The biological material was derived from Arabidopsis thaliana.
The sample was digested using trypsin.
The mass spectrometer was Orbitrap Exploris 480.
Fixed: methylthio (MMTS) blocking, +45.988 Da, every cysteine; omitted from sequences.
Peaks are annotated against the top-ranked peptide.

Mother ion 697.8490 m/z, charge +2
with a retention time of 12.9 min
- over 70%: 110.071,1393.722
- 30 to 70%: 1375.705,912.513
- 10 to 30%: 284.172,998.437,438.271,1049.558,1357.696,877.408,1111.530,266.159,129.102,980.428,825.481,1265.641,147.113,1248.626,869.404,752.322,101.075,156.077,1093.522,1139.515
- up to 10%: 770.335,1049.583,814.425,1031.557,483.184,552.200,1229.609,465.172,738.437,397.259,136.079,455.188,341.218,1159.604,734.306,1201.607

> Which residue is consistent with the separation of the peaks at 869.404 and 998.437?
Between the peaks lies a gap of 129.033, matching glutamate (E), for which the residue mass is 129.043.

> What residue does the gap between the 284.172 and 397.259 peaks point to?
The residue mass of leucine or isoleucine (L/I) is 113.084, which matches the gap of 113.087.

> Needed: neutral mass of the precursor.
From (m/z − 1.00728) × 2 we get 1393.683 Da.

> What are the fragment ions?
147.113 -> y_1+; 284.172 -> y_2+; 397.259 -> y_3+; 738.437 -> y_6+; 825.481 -> y_7+; 912.513 -> y_8+; 1049.583 -> y_9+; 1265.641 -> y_11+; 483.184 -> b_4+; 770.335 -> b_7+; 869.404 -> b_8+; 998.437 -> b_9+; 1111.530 -> b_10+; 129.102 -> y_1-H2O+; 266.159 -> y_2-H2O+; 1031.557 -> y_9-H2O+; 1248.626 -> y_11-NH3+; 465.172 -> b_4-H2O+; 552.200 -> b_5-H2O+; 752.322 -> b_7-H2O+; 980.428 -> b_9-H2O+; 1093.522 -> b_10-H2O+; 455.188 -> a_4+; 110.071 -> immonium H

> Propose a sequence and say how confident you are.
1. ESEHSSLVELHK [secure]

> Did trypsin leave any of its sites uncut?
There are none.

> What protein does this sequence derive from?
COP1-interactive protein 1 (CIP1, F4JZY1), residues 328 to 339; the same sequence is also encoded elsewhere (other genes: 4).

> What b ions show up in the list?
b4, b7, b8, b9 and b10.